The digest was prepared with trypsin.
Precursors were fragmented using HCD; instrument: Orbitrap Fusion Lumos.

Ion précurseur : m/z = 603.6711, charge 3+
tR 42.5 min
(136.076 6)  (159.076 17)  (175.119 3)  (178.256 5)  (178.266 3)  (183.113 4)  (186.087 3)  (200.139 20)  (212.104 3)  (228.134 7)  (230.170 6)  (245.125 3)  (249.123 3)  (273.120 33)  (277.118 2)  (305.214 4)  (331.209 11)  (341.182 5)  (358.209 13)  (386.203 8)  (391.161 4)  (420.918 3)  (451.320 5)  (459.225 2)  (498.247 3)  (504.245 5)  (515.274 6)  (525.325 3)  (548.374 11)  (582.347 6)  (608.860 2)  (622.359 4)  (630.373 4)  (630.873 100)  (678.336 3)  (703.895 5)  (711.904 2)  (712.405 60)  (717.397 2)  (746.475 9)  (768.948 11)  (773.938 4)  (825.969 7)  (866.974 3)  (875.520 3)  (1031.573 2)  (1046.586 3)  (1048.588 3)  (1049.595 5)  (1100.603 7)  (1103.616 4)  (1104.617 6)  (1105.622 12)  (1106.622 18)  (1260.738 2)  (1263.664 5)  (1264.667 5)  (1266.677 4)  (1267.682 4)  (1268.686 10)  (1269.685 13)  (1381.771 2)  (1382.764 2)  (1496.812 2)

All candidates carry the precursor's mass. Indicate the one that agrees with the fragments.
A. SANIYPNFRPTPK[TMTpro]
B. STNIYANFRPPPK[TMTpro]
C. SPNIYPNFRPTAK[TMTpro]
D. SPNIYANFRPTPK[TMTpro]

Which one? A, SANIYPNFRPTPK[TMTpro]. Matched b and y ions: 13 for A, 2 for B, 1 for C and 5 for D.

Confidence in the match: very strong
Ions assigned: y1 +K[TMTpro] at 451.320 | y2 +P at 548.374 | y4 +PT at 746.475 | y6^2+ +FR at 525.325 | y7^2+ +N at 582.347 | y8 +P at 1260.738 | y8^2+ at 630.873 | y9^2+ +Y at 712.405 | y10^2+ +I at 768.948 | y11^2+ +N at 825.969 | b2 +SA at 159.076 | b3 +N at 273.120 | b4 +I at 386.203 | y8-NH3^2+ at 622.359 | y9-NH3^2+ at 703.895 | a3 at 245.125 | a4 at 358.209 | int. AN at 186.087 | int. NI-CO at 200.139 | int. PN at 212.104 | int. NI at 228.134 | int. PNFR at 515.274 | imm(Y) at 136.076 | whole tag at 305.214